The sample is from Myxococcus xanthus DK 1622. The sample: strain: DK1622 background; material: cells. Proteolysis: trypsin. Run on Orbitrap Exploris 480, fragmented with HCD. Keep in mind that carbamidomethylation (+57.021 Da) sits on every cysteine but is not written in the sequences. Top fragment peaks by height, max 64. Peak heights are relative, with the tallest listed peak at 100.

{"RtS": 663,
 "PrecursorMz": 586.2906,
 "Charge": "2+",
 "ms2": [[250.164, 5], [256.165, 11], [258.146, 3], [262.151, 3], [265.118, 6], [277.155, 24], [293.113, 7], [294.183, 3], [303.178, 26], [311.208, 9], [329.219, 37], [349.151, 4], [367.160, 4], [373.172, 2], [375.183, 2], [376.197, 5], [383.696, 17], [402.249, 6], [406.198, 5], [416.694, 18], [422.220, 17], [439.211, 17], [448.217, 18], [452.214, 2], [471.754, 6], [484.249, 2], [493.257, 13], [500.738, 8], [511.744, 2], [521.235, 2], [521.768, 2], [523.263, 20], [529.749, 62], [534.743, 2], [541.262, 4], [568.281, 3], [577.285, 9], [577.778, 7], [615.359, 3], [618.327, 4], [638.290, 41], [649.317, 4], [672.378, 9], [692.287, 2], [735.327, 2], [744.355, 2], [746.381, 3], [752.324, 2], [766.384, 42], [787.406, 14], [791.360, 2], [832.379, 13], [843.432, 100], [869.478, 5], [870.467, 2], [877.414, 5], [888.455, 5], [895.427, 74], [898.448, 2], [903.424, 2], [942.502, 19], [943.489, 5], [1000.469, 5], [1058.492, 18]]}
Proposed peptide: IYEKDFNSR
ID confidence: very high, 99%
Other candidates: none found
PTMs: none | Formula: C52H78N14O17 | Error: -0.2 ppm | Intensity explained: 51% | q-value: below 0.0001 | Protein: PrkA protein (prkA, Q1D060) | Residues: 381-389 | Protein's organism: Myxococcus xanthus | Precursor neutral mass: 1170.567 Da
Fragment ions: 262.151 (y2); 376.197 (y3); 523.263 (y4); 638.290 (y5); 766.384 (y6); 383.696 (y6 2+); 895.427 (y7); 448.217 (y7 2+); 1058.492 (y8); 529.749 (y8 2+); 277.155 (b2); 406.198 (b3); 649.317 (b5); 375.183 (y6-NH3 2+); 877.414 (y7-H2O); 439.211 (y7-H2O 2+); 521.235 (y8-NH3 2+); 577.285 (p-H2O 2+); 577.778 (p-NH3 2+); 258.146 (int. EK); 265.118 (int. YE-CO); 293.113 (int. YE); 349.151 (int. FNS); 373.172 (int. EKD)
Probable second peptide in the scan: TKVPQSLDQR (2+), giving 303.178 (y2); 329.219 (b3); 746.381 (y6); 843.432 (y7); 869.478 (b8); 942.502 (y8)